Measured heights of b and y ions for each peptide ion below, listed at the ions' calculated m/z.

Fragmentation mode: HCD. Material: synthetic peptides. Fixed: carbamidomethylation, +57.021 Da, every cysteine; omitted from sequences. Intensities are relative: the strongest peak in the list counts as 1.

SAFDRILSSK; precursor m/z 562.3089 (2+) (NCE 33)
147.11 / 1.00 "y1";
159.08 / 0.53 "b2";
234.14 / 0.80 "y2";
289.14 / 0.03 "b5²⁺";
306.14 / 0.05 "b3";
321.18 / 0.88 "y3";
345.68 / 0.03 "b6²⁺";
352.23 / 0.09 "y6²⁺";
421.17 / 0.07 "b4";
434.26 / 0.20 "y4";
483.27 / 0.52 "y8²⁺";
518.79 / 0.35 "y9²⁺";
547.34 / 0.06 "y5";
577.27 / 0.51 "b5";
690.36 / 0.51 "b6";
703.45 / 0.29 "y6";
803.44 / 0.94 "b7";
818.47 / 0.46 "y7";
890.47 / 0.84 "b8";
965.54 / 1.00 "y8";
977.51 / 0.58 "b9";
1036.58 / 0.06 "y9"

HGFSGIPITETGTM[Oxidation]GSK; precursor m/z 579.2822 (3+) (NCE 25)
147.11 / 0.01 "y1";
195.09 / 0.01 "b2";
234.14 / 0.01 "y2";
291.17 / 0.02 "y3";
298.64 / 0.01 "y6²⁺";
300.15 / 0.02 "b6²⁺";
342.16 / 0.01 "b3";
348.68 / 0.27 "b7²⁺";
405.22 / 0.04 "b8²⁺";
413.68 / 0.01 "y8²⁺";
429.19 / 0.01 "b4";
438.20 / 0.01 "y4";
455.74 / 0.06 "b9²⁺";
464.21 / 0.06 "y9²⁺";
486.21 / 0.10 "b5";
520.26 / 0.01 "b10²⁺";
520.75 / 0.01 "y10²⁺";
539.25 / 0.03 "y5";
569.28 / 0.47 "y11²⁺";
570.79 / 0.02 "b11²⁺";
596.27 / 0.20 "y6";
599.29 / 1.00 "b6";
599.30 / 1.00 "b12²⁺";
649.82 / 0.01 "b13²⁺";
696.35 / 0.01 "b7";
697.32 / 0.23 "y7";
809.43 / 0.16 "b8";
826.36 / 0.14 "y8";
910.48 / 0.03 "b9";
927.41 / 0.36 "y9";
1039.52 / 0.02 "b10";
1040.49 / 0.04 "y10";
1137.55 / 0.03 "y11"

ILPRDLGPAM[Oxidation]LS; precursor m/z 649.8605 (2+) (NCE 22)
219.13 / 0.11 "y2";
227.18 / 0.23 "b2";
324.23 / 0.01 "b3";
366.17 / 0.06 "y3";
437.21 / 0.01 "y4";
467.28 / 0.04 "b9²⁺";
480.33 / 0.02 "b4";
534.26 / 0.11 "y5";
536.78 / 1.00 "y10²⁺";
540.80 / 0.63 "b10²⁺";
591.28 / 0.11 "y6";
593.32 / 0.06 "y11²⁺";
595.36 / 0.02 "b5";
597.34 / 0.29 "b11²⁺";
704.36 / 0.02 "y7";
708.44 / 0.12 "b6";
765.46 / 0.11 "b7";
819.39 / 0.01 "y8";
862.51 / 0.01 "b8";
933.55 / 0.08 "b9";
975.49 / 0.01 "y9";
1072.55 / 0.40 "y10";
1080.59 / 0.15 "b10"